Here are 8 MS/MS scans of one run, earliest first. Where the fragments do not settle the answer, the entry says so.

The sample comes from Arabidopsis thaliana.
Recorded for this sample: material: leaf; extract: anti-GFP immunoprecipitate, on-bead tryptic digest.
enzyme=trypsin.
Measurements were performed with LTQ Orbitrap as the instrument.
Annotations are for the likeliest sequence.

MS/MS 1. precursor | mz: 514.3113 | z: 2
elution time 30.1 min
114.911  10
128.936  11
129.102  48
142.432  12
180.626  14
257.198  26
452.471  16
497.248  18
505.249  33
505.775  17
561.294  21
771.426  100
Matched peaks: {"561.294": "y5", "771.426": "y7 +PL", "257.198": "b2 +KK", "129.102": "y1-H2O"}
Sequence: KKPLLDGEK [0.70]

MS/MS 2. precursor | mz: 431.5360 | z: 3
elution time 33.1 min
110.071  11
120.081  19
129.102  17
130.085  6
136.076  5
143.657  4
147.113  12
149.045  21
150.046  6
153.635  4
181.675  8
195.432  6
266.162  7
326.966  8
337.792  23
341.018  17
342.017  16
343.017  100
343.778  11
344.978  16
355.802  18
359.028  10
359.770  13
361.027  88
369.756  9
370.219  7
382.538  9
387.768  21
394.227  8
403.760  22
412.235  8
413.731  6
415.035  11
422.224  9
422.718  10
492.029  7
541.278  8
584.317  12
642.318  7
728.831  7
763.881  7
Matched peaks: {"147.113": "y1 +K", "412.235": "y3 +QH", "541.278": "y4 +E", "642.318": "y5 +T", "129.102": "y1-H2O", "130.085": "y1-NH3", "266.162": "y2-H2O", "110.071": "imm H", "120.081": "imm F"}
Sequence: KDMEFTEQHK [0.85]
Molecular formula: C55H85N15O19S | Precursor mass error: -0.4 ppm | Residues the ladder does not order: K1-F5, Q8-H9

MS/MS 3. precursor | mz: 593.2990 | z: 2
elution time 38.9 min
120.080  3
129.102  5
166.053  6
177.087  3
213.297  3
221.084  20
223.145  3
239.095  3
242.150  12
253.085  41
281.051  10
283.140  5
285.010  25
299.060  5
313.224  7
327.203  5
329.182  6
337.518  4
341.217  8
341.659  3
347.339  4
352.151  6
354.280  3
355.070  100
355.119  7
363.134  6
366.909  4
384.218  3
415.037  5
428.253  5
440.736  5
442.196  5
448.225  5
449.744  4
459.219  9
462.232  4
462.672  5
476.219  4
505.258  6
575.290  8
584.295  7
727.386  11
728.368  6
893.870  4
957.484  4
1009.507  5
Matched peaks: no ion series assigned
Sequence: no reliable match

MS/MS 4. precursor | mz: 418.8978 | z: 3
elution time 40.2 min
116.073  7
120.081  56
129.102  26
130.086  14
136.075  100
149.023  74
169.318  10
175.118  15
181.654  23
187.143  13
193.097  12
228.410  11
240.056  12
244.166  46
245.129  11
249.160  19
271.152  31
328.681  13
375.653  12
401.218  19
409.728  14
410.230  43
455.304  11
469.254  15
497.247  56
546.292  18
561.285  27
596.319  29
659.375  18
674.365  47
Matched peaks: {"244.166": "y2 +PK", "546.292": "y5 +NST", "659.375": "y6 +L", "271.152": "b2 +RN", "497.247": "b4 +PE", "596.319": "b5 +V", "129.102": "y1-H2O", "130.086": "y1-NH3", "469.254": "a4"}
Sequence: RNPEVLNSTPK [0.90]
Molecular formula: C53H91N17O18 | Precursor mass error: -1.0 ppm | Residues the ladder does not order: R1-N2, P3-E4, N7-T9, P10-K11

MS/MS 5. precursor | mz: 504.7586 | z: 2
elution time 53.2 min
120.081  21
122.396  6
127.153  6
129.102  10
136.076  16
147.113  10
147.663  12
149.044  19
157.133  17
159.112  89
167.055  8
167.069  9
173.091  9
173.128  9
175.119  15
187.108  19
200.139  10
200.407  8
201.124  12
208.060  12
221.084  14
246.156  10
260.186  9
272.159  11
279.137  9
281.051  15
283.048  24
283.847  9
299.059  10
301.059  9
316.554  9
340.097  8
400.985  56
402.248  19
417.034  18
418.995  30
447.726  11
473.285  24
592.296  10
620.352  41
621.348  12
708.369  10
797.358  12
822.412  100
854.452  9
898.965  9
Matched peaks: {"175.119": "y1 +R", "246.156": "y2 +A", "402.248": "y4 +GV", "473.285": "y5 +A", "620.352": "y6 +F", "822.412": "y8 +SD", "187.108": "b2 +SV", "159.112": "a2", "120.081": "imm F"}
Sequence: SVSDFAGVAR [0.95]
Molecular formula: C43H69N13O15 | Precursor mass error: -1.0 ppm | Residues the ladder does not order: S1-V2, S3-D4, G7-V8

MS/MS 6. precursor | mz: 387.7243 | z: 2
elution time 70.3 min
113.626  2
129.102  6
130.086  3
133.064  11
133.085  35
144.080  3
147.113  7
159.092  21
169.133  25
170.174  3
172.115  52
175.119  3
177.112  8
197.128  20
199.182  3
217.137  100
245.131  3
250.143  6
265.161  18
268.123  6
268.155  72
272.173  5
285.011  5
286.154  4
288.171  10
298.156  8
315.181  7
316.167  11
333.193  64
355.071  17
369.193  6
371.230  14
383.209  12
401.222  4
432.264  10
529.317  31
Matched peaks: no ion series assigned
Sequence: no reliable match

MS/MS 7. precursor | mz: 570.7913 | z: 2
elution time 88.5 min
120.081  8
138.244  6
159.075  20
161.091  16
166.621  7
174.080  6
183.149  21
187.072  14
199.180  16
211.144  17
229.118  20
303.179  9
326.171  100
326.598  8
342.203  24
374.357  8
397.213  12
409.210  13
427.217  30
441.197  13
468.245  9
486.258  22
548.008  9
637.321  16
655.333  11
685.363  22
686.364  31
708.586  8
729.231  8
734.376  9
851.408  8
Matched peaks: {"303.179": "y2 +QR", "655.333": "y5 +SQH", "229.118": "b2 +DL", "486.258": "b4 +EK", "637.321": "y5-H2O", "468.245": "b4-H2O"}
Sequence: DLEKSQHQR [0.45]

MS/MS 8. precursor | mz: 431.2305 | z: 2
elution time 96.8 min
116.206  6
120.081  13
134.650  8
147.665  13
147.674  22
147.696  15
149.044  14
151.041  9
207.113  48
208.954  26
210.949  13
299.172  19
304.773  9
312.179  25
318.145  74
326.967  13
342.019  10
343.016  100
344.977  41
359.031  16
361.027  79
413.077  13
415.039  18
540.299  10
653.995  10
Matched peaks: no ion series assigned
Sequence: no peptide assigned